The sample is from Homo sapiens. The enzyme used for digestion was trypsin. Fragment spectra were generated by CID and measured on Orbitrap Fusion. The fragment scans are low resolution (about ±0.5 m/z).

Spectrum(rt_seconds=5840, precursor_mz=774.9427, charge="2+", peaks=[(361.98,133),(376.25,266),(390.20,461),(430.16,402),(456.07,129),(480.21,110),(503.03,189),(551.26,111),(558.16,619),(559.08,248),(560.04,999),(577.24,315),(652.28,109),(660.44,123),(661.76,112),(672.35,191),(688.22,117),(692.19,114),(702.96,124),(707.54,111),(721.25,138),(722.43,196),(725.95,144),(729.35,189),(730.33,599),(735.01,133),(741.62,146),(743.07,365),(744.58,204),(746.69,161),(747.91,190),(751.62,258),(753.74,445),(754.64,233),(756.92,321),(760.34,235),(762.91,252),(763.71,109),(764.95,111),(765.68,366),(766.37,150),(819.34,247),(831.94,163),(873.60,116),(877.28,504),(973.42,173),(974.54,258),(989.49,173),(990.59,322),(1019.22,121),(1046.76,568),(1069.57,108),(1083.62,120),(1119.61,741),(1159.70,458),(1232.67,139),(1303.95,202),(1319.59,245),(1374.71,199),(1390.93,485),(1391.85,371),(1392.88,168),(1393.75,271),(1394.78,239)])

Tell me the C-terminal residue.
R, arginine.

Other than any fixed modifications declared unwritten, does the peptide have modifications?
Yes, it carries a TMT 6/10/11-plex tag on the N-terminus, carbamidomethylation on C1 and acetylation on K4.

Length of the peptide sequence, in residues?
11 residues.

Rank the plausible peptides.
[+229.1629]-C[+57.0215]LGK[+42.0106]FIEIAAR [99%]

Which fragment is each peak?
361.98: a1; 390.20: b1; 430.16: y4; 503.03: b2; 560.04: b3; 672.35: y6; 730.33: b4; 765.68: prec-H2O++; 819.34: y7; 877.28: b5; 973.42: b6-NH3; 989.49: y8; 990.59: b6; 1046.76: y9; 1119.61: b7; 1159.70: y10; 1232.67: b8; 1374.71: b10

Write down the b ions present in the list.
b1, b2, b3, b4, b5, b6, b7, b8 and b10.